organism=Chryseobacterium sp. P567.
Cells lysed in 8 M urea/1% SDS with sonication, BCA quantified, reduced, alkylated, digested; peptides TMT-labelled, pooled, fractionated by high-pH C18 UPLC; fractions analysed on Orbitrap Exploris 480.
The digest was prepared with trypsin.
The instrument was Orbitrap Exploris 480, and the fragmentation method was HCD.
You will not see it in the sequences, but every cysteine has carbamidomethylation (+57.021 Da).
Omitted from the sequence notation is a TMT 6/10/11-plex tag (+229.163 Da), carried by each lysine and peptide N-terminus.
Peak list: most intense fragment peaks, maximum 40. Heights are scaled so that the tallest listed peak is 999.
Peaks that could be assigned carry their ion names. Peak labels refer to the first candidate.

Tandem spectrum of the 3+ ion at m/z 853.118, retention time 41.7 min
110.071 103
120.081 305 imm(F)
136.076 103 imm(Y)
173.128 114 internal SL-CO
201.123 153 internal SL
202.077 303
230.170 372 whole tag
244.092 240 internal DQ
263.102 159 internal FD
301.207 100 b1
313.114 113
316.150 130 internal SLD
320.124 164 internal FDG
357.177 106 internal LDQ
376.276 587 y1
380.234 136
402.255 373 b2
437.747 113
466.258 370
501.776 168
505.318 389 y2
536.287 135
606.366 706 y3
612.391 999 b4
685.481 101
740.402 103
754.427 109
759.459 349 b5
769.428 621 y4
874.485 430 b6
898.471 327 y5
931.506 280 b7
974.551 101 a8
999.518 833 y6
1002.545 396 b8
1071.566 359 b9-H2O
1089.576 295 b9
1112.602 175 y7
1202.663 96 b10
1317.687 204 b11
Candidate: ATPIFDGASLDQITEYTEK 99%
Modifications: only the fixed ones; Bonds covered: 17 of 18; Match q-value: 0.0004; Neutral mass: 2556.332 Da; Peptide ends: one end was not made by the enzyme; Stretches of unproven order: P3-I4